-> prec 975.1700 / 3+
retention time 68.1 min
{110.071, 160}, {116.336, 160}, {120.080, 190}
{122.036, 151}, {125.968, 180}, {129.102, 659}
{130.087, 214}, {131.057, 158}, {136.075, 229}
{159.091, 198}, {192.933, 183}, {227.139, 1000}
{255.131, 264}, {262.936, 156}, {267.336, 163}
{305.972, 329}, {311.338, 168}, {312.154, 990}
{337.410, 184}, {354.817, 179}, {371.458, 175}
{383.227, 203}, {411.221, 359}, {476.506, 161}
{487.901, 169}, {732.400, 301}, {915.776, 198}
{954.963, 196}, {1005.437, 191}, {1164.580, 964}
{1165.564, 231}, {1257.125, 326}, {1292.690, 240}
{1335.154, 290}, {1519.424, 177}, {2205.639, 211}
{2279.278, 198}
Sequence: (+26)-EVGVYEALKDDSWLKGEFVTTVQQR (40%); or something unlisted (60%)
Assignments: 732.400 y(6) | 1164.580 y(10) | 1292.690 y(11) | 954.963 y(16)(2+) | 1257.125 y(21)(2+) | 1335.154 y(23)(2+) | 255.131 b(2) | 312.154 b(3) | 411.221 b(4) | 227.139 a(2) | 383.227 a(4) | 120.080 imm F | 136.075 imm Y | 159.091 imm W

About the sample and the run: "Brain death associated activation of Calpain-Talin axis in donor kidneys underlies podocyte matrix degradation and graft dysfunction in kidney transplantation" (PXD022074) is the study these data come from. This sample is of Homo sapiens origin. The sample: run type: fraction series; material: kidney cortex biopsy, pooled; fraction: gel slice 16. The digest was prepared with trypsin. The mass spectrometer used for acquisition was Q Exactive HF.